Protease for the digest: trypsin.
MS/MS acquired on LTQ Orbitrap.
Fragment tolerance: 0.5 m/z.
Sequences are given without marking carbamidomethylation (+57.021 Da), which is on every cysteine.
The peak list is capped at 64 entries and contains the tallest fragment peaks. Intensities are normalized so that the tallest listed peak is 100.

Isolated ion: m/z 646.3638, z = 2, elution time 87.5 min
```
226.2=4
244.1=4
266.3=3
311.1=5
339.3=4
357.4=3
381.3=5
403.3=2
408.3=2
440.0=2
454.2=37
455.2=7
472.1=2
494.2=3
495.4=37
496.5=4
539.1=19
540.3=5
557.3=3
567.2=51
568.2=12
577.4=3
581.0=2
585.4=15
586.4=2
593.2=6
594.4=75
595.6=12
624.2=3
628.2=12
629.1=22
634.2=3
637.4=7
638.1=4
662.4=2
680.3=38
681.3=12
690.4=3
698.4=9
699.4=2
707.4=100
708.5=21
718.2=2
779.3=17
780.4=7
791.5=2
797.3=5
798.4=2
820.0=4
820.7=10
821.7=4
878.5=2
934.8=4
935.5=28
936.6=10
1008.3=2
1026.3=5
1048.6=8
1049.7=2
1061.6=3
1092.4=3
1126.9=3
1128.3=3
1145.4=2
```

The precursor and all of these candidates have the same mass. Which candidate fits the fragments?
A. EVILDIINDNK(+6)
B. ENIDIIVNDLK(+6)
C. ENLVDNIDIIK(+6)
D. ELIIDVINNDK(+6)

B, which is ENIDIIVNDLK(+6). Matches (b and y ions) = 2 for A, 15 for B, 8 for C and 4 for D.

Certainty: 0.99
Peaks accounted for:
* 226.2 = b2-H2O
* 244.1 = b2
* 266.3 = y2
* 339.3 = b3-H2O
* 357.4 = b3
* 381.3 = y3
* 454.2 = b4-H2O
* 472.1 = b4
* 495.4 = y4
* 496.5 = y4+i
* 567.2 = b5-H2O
* 568.2 = b5-H2O+i
* 577.4 = y5-NH3
* 585.4 = b5
* 586.4 = b5+i
* 594.4 = y5
* 595.6 = y5+i
* 690.4 = y6-NH3
* 698.4 = b6
* 699.4 = b6+i
* 707.4 = y6
* 708.5 = y6+i
* 797.3 = b7
* 798.4 = b7+i
* 820.7 = y7
* 821.7 = y7+i
* 935.5 = y8
* 936.6 = y8+i
* 1048.6 = y9
* 1049.7 = y9+i